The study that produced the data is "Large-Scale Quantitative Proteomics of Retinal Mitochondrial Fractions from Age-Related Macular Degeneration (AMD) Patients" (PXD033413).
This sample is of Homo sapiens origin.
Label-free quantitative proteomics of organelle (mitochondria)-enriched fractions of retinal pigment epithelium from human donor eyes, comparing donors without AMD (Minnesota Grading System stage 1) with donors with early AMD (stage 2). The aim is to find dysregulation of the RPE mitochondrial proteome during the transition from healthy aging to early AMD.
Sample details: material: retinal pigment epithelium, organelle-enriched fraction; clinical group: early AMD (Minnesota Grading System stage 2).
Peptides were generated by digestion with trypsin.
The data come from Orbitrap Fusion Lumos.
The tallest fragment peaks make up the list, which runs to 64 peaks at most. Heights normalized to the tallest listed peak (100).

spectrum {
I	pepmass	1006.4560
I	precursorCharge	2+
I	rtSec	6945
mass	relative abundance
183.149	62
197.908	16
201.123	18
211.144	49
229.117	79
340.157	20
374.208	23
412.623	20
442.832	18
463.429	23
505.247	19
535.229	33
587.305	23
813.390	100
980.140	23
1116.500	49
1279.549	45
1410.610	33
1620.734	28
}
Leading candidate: VEYPIMYSTDPENGHIF - very likely
Mods: none
Formula: C92H130N20O29S
Matched intensity: 82%
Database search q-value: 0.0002
Species: Homo sapiens
Cleavage: one end was not made by the enzyme
Order not shown by the fragments: V1-E2, P4-I5, S8-D10, P11-E12, N13-F17
Fragment matches: 587.305: y5 | 813.390: y7 +PE | 1116.500: y10 +STD | 1279.549: y11 +Y | 1410.610: y12 +M | 1620.734: y14 +PI | 229.117: b2 +VE | 201.123: a2 | 183.149: int. PI-CO | 211.144: int. PI | 374.208: int. YPI | 505.247: int. YPIM | 535.229: int. PENGH